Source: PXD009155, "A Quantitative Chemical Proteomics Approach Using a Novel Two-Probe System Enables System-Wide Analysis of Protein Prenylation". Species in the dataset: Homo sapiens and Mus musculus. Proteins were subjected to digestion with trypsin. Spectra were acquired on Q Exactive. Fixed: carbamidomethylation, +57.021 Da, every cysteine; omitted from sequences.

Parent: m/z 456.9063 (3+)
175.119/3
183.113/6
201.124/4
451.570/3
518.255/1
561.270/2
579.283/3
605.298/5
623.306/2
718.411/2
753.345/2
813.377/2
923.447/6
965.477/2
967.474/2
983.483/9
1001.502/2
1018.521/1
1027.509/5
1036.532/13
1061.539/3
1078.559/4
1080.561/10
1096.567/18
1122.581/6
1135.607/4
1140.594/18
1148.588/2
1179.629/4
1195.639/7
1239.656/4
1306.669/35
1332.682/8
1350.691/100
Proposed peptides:
* EVLKT[+79.9663]MWLLR (prob. 40%)
* none of these (prob. 60%)
Marked peaks: y1 +R 175.12 | y5 718.41 | y7 +KT[+79.9663] 1027.51 | y8 +L 1140.59 | y9 +V 1239.66 | y8-H2O 1122.58 | a2 201.12